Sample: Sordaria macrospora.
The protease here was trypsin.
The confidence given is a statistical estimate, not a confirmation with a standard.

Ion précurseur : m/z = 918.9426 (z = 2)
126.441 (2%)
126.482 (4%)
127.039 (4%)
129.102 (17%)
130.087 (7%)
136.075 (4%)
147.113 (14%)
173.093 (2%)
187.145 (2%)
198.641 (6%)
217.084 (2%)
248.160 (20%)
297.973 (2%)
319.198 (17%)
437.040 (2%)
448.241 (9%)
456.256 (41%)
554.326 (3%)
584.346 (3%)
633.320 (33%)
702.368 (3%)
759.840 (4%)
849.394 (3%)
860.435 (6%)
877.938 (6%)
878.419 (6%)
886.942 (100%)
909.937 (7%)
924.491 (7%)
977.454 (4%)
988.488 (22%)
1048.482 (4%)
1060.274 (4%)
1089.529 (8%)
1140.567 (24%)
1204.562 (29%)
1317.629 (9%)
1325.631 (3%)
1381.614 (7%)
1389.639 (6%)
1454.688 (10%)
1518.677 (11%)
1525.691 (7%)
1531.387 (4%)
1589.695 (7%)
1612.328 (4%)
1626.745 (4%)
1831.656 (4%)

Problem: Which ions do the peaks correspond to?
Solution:
y1: 147.11
y2: 248.16
y3: 319.20
y4: 448.24
y6: 633.32
y8: 849.39
y10: 977.45
y11: 1048.48
y14: 1381.61
b4: 456.26
b6: 702.37
b8: 860.44
b10: 988.49
b11: 1089.53
b12: 1204.56
b14: 1389.64
b15: 1518.68
b15++: 759.84
b16: 1589.70
y1-H2O: 129.10
y1-NH3: 130.09
y14-CH4SO: 1317.63
b10-CH4SO: 924.49
b12-CH4SO: 1140.57
b15-CH4SO: 1454.69
p-CH4SO++: 886.94
p-H2O++: 909.94
internal-AT: 173.09
internal-TD: 217.08

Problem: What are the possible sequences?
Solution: RLADM(+15.99)VSAGATDGQEATK
Certainty: confident, 99%

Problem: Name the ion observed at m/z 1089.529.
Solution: It is b11 at m/z 1089.529: the first 11 residues (RLADMVSAGAT), charge 1+.

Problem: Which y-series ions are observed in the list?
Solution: y1, y2, y3, y4, y6, y8, y10, y11 and y14.

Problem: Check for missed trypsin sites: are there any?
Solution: Cleavage was missed after R1, for a total of 1.